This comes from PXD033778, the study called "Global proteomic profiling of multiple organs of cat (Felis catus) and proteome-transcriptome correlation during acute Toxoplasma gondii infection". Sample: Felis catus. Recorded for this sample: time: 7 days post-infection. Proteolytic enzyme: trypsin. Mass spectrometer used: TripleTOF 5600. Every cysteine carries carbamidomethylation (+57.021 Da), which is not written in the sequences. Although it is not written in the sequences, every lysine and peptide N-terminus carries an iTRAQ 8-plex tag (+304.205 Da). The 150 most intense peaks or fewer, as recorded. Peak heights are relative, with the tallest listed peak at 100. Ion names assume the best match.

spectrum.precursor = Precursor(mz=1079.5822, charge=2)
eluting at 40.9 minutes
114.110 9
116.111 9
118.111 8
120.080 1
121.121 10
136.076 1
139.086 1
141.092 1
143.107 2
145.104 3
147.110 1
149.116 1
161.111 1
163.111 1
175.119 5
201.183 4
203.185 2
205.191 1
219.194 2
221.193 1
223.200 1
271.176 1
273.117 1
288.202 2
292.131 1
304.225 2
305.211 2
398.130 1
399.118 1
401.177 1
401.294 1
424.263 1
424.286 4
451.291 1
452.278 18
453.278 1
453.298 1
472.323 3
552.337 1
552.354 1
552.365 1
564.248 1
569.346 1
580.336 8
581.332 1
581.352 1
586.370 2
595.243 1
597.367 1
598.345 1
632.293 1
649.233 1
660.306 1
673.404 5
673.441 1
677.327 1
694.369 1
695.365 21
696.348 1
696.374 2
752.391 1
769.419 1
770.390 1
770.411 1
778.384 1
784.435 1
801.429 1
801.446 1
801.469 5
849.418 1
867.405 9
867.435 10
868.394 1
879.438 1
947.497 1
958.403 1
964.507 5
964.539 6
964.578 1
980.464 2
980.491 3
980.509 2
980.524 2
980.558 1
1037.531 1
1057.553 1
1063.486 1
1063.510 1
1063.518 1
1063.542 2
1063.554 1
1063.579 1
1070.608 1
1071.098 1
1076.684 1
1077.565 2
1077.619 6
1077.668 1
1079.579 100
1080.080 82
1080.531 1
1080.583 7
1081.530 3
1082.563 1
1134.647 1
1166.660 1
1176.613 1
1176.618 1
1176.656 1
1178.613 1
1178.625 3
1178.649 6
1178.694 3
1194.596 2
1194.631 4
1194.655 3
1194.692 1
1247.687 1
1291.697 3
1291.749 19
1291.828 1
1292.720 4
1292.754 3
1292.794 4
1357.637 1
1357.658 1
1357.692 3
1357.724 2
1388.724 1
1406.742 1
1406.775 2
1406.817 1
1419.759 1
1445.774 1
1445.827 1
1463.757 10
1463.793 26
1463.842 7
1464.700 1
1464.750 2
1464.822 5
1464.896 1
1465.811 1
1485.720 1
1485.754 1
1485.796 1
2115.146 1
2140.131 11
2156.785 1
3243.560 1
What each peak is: 175.119 [y1] | 288.202 [y2] | 401.294 [y3] | 472.323 [y4] | 586.370 [y5] | 673.404 [y6] | 801.469 [y7] | 964.507 [y8] | 1077.619 [y9] | 1178.649 [y10] | 1291.749 [y11] | 1406.775 [y12] | 1463.793 [y13] | 452.278 [b1] | 580.336 [b2] | 695.365 [b3] | 752.391 [b4] | 867.405 [b5] | 980.491 [b6] | 1081.530 [b7] | 1194.631 [b8] | 1357.692 [b9] | 1485.754 [b10] | 271.176 [y2-NH3] | 569.346 [y5-NH3] | 784.435 [y7-NH3] | 947.497 [y8-NH3] | 1445.774 [y13-H2O] | 849.418 [b5-H2O] | 1063.542 [b7-H2O] | 1176.618 [b8-H2O] | 424.286 [a1] | 552.337 [a2] | 1079.579 [precursor++] | 292.131 [int YQ] | 401.177 [int QSNA] | 136.076 [imm Y] | 305.211 [whole tag] | 114.110 [reporter ion] | 116.111 [reporter ion] | 118.111 [reporter ion] | 121.121 [reporter ion] | 453.278 [b1 13C] | 696.374 [b3 13C] | 1080.080 [precursor++ 13C] | 1080.583 [precursor++ 13C2] | 1292.754 [y11 13C]
ID: FQDGDLTLYQSNAILR (high)
Formula: C89[13C]7H152N25[15N]O30; Error: +5.8 ppm; Explained intensity: 71%; Cleavages seen: 15 of 15; Protein: glutathione transferase (GSTP1, A0ABI7Z468); Organism: Felis catus